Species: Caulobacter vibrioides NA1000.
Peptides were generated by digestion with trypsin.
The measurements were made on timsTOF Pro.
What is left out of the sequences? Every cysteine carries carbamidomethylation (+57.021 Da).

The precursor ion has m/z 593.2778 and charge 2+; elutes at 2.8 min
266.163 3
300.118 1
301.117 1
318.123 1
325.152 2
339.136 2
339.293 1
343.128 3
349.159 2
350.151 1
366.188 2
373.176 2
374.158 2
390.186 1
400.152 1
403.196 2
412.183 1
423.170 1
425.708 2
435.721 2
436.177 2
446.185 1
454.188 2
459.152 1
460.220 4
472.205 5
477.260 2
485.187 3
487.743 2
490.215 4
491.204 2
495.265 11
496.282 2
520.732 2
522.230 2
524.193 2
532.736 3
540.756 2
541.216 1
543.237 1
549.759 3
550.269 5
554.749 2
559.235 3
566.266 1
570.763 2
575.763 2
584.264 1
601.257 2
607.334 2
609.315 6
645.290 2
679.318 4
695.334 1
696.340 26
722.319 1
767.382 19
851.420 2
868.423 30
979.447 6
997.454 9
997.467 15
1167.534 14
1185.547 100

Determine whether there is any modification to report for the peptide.
No modification to report.

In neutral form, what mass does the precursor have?
Multiplying (m/z − 1.00728) by 2 gives a neutral mass of 1184.541 Da.

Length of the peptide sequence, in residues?
Residue count: 11.

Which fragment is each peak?
* 495.27 = y4
* 609.32 = y5
* 696.34 = y6
* 767.38 = y7
* 868.42 = y8
* 997.47 = y9
* 549.76 = y10++
* 490.22 = b5
* 679.32 = y6-NH3
* 425.71 = y8-H2O++
* 979.45 = y9-H2O
* 540.76 = y10-H2O++
* 300.12 = b3-H2O
* 472.21 = b5-H2O
* 559.24 = b6-H2O
* 584.26 = precursor-H2O++
* 1185.55 = precursor
* 349.16 = int(PNH)

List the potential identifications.
1) STETASNPNHK (almost certain, 99%)

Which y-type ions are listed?
y4, y5, y6, y7, y8, y9 and y10.

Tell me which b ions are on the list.
b5.

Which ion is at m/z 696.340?
m/z 696.340 represents y6, namely the last 6 residues (SNPNHK), charge 1+.